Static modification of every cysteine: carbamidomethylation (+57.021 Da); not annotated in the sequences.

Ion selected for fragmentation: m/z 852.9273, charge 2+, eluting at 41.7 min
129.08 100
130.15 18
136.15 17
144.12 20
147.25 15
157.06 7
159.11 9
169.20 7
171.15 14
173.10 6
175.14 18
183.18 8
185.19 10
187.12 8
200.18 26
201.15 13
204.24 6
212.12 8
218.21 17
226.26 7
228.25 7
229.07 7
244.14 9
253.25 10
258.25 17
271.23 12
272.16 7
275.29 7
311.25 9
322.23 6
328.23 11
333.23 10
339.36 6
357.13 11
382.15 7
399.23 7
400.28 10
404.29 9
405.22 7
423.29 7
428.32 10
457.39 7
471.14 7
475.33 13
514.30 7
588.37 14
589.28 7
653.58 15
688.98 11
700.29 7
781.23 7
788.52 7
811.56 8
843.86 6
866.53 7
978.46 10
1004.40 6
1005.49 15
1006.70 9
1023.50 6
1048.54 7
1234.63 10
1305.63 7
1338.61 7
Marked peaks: 147.25 (y1+), 218.21 (y2+), 333.23 (y3+), 404.29 (y4+), 475.33 (y5+), 588.37 (y6+), 1048.54 (y10+), 1234.63 (y12+), 1305.63 (y13+), 653.58 (y13++), 200.18 (b2+), 271.23 (b3+), 400.28 (b4+), 1004.40 (b10+), 129.08 (y1-H2O+), 457.39 (y5-H2O+), 183.18 (b2-NH3+), 253.25 (b3-H2O+), 382.15 (b4-H2O+), 514.30 (a6+), 589.28 (y6+ iso1)
Sequences that fit:
- AKAEAADMQ[+0.9840]SILAADAK, 0.95
Formula: C71H121N19O27S; Monoisotopic mass: 1703.8400 Da; Precursor mass error: +0.0 ppm; Matched intensity: 44%; Bonds covered: 12 of 16

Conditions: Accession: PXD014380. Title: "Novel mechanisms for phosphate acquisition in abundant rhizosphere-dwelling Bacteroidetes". Sampled organism(s): Flavobacterium sp. 316. Cultures in Minimal A medium (glucose) with 1.4 mM or 50 µM KH2PO4, harvested mid-exponential (~18 h); tryptic peptides, nanoLC reversed phase C18 (PepMap), Orbitrap Fusion, HCD with ion trap MS2, label-free quantification (MaxQuant). The digest was prepared with trypsin. For these measurements the instrument was Orbitrap Fusion ETD. Fragment m/z values are accurate only to about 0.5.